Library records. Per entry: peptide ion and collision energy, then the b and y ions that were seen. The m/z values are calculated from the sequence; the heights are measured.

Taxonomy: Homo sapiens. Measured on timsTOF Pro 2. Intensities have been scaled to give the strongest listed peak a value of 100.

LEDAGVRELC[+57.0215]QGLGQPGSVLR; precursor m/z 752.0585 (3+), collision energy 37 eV
	371.1981 [50] = b7++
	429.1980 [59] = b4
	492.2853 [84] = y10++
	531.3250 [62] = y5
	628.3777 [72] = y6
	721.3588 [100] = b13++
	741.3890 [56] = b7
	756.4363 [32] = y7
	813.4577 [43] = y8
	870.4316 [53] = b8
	983.5156 [32] = b9
	983.5632 [63] = y10
	1006.5208 [83] = y19++
	1143.5463 [39] = b10
	1328.6263 [9] = b12

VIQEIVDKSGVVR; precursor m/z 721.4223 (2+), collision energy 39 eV
	341.2183 [24] = b3
	430.2773 [31] = y4
	470.2609 [49] = b4
	517.3093 [39] = y5
	583.3450 [42] = b5
	645.4042 [33] = y6
	682.4134 [17] = b6
	760.4312 [50] = y7
	797.4404 [26] = b7
	859.4996 [100] = y8
	925.5353 [22] = b8
	972.5837 [25] = y9
	1101.6262 [28] = y10
	1168.6572 [12] = b11
	1229.6848 [22] = y11
	1342.7689 [27] = y12

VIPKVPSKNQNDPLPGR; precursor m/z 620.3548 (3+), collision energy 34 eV
	329.1932 [57] = y3
	537.3759 [56] = b5
	539.3300 [22] = y5
	569.8018 [98] = y10++
	654.3569 [61] = y6
	661.8442 [95] = y12++
	711.3784 [100] = y13++
	768.3999 [44] = y7
	823.9523 [21] = y15++
	896.4584 [60] = y8
	1138.5963 [56] = y10
	1322.6812 [73] = y12